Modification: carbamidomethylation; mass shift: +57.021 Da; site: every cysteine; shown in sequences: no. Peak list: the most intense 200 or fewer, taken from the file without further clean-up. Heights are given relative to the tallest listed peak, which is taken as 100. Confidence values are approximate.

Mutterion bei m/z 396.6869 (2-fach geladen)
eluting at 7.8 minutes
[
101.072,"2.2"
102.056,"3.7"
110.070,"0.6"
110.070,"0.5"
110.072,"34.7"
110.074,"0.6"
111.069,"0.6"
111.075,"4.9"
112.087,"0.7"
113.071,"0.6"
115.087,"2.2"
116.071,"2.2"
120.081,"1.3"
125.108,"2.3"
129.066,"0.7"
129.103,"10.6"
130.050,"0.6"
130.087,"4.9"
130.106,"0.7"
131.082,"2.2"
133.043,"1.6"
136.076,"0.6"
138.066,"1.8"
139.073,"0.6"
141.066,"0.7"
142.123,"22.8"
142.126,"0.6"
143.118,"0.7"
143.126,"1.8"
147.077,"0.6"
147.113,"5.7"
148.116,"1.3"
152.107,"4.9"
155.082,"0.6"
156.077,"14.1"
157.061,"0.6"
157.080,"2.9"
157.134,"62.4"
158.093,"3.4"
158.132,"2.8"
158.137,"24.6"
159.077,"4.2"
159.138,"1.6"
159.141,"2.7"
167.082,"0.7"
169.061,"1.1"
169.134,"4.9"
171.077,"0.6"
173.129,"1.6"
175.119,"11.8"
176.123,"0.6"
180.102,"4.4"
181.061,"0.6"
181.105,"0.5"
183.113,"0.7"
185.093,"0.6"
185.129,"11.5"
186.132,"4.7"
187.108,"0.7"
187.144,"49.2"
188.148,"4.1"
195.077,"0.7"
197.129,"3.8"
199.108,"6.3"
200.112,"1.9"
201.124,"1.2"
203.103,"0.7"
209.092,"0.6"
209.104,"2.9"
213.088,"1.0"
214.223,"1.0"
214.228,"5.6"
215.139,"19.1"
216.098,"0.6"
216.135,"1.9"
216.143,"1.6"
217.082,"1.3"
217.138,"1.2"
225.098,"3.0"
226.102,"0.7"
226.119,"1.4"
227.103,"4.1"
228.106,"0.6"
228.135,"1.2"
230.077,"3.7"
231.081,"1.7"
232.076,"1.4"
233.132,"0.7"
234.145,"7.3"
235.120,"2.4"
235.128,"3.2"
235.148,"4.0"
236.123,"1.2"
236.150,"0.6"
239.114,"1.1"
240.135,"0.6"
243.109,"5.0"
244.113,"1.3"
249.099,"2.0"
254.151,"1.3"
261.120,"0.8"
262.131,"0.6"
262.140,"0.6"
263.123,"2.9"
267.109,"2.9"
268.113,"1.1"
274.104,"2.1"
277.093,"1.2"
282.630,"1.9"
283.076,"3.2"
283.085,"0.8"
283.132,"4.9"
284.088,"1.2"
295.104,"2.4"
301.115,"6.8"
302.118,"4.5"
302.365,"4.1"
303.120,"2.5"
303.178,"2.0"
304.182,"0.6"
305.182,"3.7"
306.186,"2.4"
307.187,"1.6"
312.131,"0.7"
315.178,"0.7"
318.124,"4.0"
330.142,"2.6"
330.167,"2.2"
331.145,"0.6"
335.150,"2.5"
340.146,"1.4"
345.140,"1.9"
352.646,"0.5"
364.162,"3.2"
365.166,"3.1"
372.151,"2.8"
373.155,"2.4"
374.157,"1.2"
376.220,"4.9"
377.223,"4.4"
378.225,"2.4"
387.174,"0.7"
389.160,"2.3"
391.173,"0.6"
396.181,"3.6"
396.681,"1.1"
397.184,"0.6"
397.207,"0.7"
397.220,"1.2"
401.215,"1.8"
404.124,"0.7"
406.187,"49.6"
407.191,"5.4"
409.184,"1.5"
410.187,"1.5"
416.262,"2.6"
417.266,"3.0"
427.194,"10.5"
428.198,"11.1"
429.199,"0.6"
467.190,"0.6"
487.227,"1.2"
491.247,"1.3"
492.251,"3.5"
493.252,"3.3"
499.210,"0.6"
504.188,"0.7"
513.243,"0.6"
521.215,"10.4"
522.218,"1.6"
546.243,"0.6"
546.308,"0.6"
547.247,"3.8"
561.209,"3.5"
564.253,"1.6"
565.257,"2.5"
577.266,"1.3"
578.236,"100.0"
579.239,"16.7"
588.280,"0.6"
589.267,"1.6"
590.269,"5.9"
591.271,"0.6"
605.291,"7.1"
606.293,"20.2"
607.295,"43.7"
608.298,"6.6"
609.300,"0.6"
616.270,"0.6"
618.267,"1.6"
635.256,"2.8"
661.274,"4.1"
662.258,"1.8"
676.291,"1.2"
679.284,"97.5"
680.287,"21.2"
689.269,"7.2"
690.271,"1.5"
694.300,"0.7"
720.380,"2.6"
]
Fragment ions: 175.119 (y1 +R), 335.150 (y2 +C), 406.187 (y3 +A), 521.215 (y4 +D), 578.236 (y5 +G), 679.284 (y6 +T), 340.146 (y6(2+)), 215.139 (b2 +IT), 158.093 (y1-NH3), 318.124 (y2-NH3), 389.160 (y3-NH3), 504.188 (y4-NH3), 561.209 (y5-NH3), 661.274 (y6-H2O), 662.258 (y6-NH3), 197.129 (b2-H2O), 254.151 (b3-H2O), 187.144 (a2), 131.082 (int(TG-CO)), 141.066 (int(TG-H2O)), 159.077 (int(TG)), 232.076 (int(AC)), 274.104 (int(TGD)), 345.140 (int(TGDA)), 404.124 (int(GDAC)), 112.087 (imm. R-NH3), 133.043 (imm. C(cam)), 176.123 (y1 iso1), 188.148 (a2 iso1), 216.143 (b2 iso1), 407.191 (y3 iso1), 522.218 (y4 iso1), 579.239 (y5 iso1), 680.287 (y6 iso1)
Assignment: ITGDACR
Estimated probability: 99%
Modifications: only the fixed ones; Formula: C30H53N11O12S; Calculated mass: 791.3596 Da; Mass error: -0.4 ppm; Matched intensity: 43%; Cleavage: one end was not made by the enzyme

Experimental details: Material from Legionella pneumophila was analysed. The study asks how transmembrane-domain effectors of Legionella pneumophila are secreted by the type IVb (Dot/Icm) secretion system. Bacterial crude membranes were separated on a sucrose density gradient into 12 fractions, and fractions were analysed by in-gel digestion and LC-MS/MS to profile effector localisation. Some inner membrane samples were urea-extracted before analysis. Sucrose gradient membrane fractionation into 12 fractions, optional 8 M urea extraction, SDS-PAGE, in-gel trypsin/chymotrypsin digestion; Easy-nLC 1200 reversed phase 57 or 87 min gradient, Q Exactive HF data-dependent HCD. The peptides result from digestion with trypsin. Fragment ions were generated by HCD.